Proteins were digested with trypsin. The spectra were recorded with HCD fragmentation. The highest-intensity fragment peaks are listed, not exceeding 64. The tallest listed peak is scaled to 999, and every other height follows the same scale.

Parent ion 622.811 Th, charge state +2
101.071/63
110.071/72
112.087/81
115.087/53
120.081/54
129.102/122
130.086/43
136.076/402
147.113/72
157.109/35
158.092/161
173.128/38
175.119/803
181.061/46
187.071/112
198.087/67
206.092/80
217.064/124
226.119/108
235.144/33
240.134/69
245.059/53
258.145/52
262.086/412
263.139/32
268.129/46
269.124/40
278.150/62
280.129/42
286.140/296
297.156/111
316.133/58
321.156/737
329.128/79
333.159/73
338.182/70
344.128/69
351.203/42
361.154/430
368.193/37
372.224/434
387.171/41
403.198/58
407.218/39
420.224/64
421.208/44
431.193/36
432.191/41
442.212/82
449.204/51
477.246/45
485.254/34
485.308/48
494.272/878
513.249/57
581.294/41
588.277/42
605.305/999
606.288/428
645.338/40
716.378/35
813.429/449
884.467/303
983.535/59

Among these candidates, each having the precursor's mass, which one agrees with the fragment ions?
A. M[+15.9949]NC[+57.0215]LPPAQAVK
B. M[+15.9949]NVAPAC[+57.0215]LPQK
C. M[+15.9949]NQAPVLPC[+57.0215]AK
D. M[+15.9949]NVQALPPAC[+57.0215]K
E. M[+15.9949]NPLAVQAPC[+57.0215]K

B, M[+15.9949]NVAPAC[+57.0215]LPQK.

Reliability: 0.99
Explained peaks: 101.07 is imm Q | 129.10 is y1-H2O | 130.09 is y1-NH3 | 147.11 is y1 | 198.09 is b2-CH4SO | 240.13 is internal APA | 245.06 is b2-NH3 | 258.15 is y2-NH3 | 262.09 is b2 | 297.16 is b3-CH4SO | 329.13 is internal PAC[+57.0215] | 333.16 is a3 | 344.13 is b3-NH3 | 361.15 is b3 | 368.19 is b4-CH4SO | 372.22 is y3 | 407.22 is y7 2+ | 432.19 is b4 | 442.21 is internal PAC[+57.0215]L | 485.31 is y4 | 645.34 is y5 | 716.38 is y6 | 813.43 is y7 | 884.47 is y8 | 983.54 is y9